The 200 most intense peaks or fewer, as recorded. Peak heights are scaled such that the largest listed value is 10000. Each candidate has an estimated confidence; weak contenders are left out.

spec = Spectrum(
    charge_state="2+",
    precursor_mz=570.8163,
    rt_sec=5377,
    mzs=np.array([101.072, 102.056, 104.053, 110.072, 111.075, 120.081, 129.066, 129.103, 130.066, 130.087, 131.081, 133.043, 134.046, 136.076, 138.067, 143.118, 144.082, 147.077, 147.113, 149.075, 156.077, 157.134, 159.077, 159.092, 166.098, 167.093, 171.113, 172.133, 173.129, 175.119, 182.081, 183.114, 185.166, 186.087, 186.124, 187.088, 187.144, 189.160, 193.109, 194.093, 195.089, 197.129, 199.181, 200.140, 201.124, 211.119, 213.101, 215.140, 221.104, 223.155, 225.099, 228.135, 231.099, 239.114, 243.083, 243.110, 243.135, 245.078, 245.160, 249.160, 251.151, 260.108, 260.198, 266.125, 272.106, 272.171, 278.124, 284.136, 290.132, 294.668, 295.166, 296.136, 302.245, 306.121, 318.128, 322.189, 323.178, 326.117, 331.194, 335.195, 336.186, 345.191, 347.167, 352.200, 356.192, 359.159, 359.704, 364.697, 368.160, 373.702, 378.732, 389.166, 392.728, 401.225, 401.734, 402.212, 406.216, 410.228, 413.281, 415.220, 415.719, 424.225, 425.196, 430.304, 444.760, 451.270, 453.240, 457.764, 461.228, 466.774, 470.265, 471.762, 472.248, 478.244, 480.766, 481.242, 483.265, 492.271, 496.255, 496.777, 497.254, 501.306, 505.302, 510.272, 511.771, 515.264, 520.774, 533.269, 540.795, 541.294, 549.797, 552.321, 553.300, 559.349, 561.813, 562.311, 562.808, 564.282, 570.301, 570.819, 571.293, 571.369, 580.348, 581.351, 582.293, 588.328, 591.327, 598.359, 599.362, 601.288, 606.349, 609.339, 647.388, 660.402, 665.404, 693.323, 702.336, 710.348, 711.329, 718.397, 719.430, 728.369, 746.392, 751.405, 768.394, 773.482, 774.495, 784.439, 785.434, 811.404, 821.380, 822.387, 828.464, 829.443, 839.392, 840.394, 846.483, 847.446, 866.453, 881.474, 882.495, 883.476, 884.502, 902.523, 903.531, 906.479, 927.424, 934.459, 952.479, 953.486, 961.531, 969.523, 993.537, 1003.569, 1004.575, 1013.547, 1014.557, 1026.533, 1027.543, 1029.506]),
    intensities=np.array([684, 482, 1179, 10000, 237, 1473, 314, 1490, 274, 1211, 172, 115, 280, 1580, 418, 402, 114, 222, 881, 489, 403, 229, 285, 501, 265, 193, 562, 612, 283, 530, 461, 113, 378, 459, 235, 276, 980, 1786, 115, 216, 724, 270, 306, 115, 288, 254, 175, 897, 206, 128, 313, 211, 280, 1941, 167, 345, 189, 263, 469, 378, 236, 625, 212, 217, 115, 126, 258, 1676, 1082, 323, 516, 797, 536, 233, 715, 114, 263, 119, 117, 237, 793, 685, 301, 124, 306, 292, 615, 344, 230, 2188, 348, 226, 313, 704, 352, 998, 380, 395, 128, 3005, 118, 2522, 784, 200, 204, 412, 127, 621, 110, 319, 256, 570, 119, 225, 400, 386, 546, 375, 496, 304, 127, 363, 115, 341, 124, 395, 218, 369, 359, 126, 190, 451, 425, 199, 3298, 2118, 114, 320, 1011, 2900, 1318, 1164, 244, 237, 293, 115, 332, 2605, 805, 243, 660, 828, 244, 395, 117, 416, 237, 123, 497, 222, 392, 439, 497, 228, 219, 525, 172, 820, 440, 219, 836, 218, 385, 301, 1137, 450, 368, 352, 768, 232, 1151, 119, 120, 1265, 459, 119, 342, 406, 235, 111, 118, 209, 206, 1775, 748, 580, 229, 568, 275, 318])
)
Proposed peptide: HTLETVLAEK (55%)
Precursor neutral mass: 1139.618 Da
Fragment matches: y1 147.113, y5 559.349, y8 902.523, y9 1003.569, b2 239.114, b3 352.200, b4 481.242, b5 582.293, y1-H2O 129.103, y1-NH3 130.087, y6-NH3^2+ 322.189, b2-H2O 221.104, b5-H2O 564.282, a2 211.119, precursor-H2O^2+ 561.813, precursor^2+ 570.819, immonium E 102.056, immonium H 110.072, immonium H 13C 111.075, precursor-H2O^2+ 13C 562.311, precursor-H2O^2+ 13C2 562.808, y8 13C 903.531, y9 13C 1004.575

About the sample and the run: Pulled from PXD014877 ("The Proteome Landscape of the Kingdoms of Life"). Sample details: organism: Gallus gallus; fraction: high-pH fraction 7. Protease for the digest: trypsin. Spectra from Q Exactive, fragmentation method HCD.